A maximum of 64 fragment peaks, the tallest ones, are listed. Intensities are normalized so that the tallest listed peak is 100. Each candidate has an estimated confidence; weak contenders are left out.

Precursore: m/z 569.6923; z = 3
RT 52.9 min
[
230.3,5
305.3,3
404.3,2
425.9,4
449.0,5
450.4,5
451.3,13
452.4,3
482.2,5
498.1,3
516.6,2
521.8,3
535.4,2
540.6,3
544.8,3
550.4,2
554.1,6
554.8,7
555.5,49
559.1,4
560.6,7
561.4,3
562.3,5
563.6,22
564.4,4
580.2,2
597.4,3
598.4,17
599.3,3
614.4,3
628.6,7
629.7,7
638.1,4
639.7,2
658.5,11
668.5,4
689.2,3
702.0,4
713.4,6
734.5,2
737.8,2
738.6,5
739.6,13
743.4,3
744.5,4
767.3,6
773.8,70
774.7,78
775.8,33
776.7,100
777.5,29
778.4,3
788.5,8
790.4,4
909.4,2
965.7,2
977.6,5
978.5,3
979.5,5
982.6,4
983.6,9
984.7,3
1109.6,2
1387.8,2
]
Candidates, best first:
1) [TMTpro]-SGLK[TMTpro]DFK[TMTpro] | 99%
Modifications: a TMTpro tag on the N-terminus, a TMTpro tag on K4 and a TMTpro tag on K7
Molecular formula: C60[13C]21H134N12[15N]6O20
Theoretical neutral mass: 1706.0548 Da
Matched intensity: 21%
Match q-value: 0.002
Measured neutral mass: 1706.055 Da
Residues the ladder does not order: G2-L3
Labelled peaks: y1 (451.3) | y1+i (452.4) | b4(2+) (498.1) | b5(2+) (555.5) | b3 (562.3) | precursor-H2O(3+) (563.6) | y2 (598.4) | y2+i (599.3) | y6(2+) (658.5) | y3 (713.4) | b5 (1109.6)

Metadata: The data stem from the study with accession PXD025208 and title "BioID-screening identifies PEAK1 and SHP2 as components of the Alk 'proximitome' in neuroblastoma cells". Sample source (organism): Homo sapiens. Sample details: strain: neuroblastoma cell line expressing inducible ALK-BirA*; material: cells; extract: streptavidin pull-down of biotinylated proteins. Digest: trypsin. Peptides were fragmented with CID and the spectra were recorded on Orbitrap Fusion Lumos. The fragment scans are low resolution (about ±0.5 m/z).